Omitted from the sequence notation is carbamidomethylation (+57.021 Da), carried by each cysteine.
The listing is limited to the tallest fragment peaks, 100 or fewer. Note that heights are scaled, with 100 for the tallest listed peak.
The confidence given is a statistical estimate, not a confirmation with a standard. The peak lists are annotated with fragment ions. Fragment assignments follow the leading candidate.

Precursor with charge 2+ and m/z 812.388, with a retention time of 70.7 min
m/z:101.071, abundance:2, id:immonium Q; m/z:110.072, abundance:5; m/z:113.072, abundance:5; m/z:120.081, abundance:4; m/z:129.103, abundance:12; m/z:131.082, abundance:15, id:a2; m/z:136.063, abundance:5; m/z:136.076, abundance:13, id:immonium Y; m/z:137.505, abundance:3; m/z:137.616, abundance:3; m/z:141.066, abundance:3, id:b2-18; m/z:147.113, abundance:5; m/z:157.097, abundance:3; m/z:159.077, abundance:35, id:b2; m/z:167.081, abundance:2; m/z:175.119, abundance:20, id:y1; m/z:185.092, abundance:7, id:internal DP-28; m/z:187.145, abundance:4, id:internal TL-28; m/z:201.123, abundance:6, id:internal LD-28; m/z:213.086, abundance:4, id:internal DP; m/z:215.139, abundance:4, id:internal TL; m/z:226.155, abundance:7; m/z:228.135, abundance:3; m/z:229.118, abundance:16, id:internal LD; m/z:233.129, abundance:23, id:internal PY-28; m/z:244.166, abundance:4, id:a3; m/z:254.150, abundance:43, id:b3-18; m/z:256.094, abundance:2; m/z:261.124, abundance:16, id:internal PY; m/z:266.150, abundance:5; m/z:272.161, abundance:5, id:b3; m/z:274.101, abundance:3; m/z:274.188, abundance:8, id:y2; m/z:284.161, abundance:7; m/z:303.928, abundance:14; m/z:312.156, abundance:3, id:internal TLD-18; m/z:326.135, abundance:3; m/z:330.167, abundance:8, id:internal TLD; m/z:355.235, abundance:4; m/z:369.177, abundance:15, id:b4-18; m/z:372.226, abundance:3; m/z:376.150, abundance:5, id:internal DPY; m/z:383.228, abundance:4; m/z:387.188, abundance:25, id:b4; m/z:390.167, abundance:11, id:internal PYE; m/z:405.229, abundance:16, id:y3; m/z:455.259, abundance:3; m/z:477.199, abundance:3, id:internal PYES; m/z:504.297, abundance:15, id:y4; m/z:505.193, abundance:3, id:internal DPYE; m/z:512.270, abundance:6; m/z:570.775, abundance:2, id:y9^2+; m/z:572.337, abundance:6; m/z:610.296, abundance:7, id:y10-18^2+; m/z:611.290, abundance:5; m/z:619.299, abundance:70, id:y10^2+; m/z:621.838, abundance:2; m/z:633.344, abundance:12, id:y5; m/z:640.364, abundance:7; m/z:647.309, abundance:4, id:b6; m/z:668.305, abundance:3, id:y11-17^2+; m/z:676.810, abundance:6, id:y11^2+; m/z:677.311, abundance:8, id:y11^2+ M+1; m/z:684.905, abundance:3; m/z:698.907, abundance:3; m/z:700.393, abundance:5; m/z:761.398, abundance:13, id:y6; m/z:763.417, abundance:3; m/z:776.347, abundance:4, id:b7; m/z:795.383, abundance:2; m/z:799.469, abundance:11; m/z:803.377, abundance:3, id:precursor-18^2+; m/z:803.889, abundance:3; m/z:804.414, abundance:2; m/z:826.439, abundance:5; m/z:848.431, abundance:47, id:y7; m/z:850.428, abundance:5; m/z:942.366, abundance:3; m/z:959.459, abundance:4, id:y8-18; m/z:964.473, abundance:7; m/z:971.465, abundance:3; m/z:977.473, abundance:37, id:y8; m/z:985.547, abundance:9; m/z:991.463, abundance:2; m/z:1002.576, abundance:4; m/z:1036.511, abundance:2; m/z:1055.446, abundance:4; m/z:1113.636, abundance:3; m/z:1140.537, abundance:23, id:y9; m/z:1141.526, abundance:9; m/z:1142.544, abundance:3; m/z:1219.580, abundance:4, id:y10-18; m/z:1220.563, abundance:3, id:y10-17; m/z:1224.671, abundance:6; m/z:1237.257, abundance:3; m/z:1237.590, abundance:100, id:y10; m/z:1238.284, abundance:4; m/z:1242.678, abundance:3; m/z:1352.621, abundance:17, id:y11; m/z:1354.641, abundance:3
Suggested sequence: GTLDPYESQEVMVR (99%)
Share of listed intensity explained: 74%; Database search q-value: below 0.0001; From protein: Platelet-activating factor acetylhydrolase 2, cytoplasmic (Pafah2, Q8VDG7); Residues: 336-349; Taxon: Mus musculus; Precursor neutral mass: 1622.761 Da

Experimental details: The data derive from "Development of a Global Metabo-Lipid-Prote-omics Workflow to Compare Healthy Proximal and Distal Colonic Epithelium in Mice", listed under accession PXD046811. The sample was obtained from Mus musculus. The sample: genotype: wild type; health: healthy. Digest: trypsin. Run on Q Exactive HF-X, fragmented with HCD.